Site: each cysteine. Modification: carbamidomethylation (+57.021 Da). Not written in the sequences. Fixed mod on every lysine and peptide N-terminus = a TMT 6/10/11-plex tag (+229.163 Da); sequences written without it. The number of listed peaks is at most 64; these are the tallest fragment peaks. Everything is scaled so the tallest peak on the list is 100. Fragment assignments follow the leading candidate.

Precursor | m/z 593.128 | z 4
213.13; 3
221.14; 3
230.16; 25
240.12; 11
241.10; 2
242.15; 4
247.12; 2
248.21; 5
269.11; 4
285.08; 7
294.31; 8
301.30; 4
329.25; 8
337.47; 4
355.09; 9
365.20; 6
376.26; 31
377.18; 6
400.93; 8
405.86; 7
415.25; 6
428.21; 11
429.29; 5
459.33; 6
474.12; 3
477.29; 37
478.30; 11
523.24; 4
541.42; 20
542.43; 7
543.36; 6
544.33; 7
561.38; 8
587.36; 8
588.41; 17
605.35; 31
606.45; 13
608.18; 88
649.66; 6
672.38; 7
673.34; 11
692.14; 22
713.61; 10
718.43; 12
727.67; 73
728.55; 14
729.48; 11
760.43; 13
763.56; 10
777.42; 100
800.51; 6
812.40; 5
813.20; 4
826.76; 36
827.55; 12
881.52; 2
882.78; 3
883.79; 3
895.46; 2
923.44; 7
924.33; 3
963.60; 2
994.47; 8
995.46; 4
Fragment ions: a1 at 301.30, b1 at 329.25, y1 at 376.26, y1 isotope at 377.18, b2 at 428.21, y2-H2O at 459.33, y2 at 477.29, y2 isotope at 478.30, b3 at 541.42, b3 isotope at 542.43, y3-H2O at 587.36, y3 at 605.35, y3 isotope at 606.45, b8^2+ at 608.18, b4 at 672.38, b10^2+ at 692.14, y4 at 718.43, b11^2+ at 727.67, b12^2+ at 777.42, b13^2+ at 826.76
Candidate: VVIMGAGKPAAVVLQTK
Reliability: secure, 99%
Modifications: only the fixed ones; Bond coverage: 12 of 16; Residues whose order the peaks leave open: G5-K8, P9-A10

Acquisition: Origin (species): Mus musculus. Mice were treated with chemotherapy (doxorubicin, cyclophosphamide and paclitaxel) to relate intestinal inflammation, gut microbiome changes and cognitive changes. Proteins were quantified in one TMT multiplex combining treated and control samples, split into basic-pH super-fractions. The proteins were cleaved with trypsin. Spectrometer: Orbitrap Eclipse. MS2 resolution: low (0.5 m/z tolerance).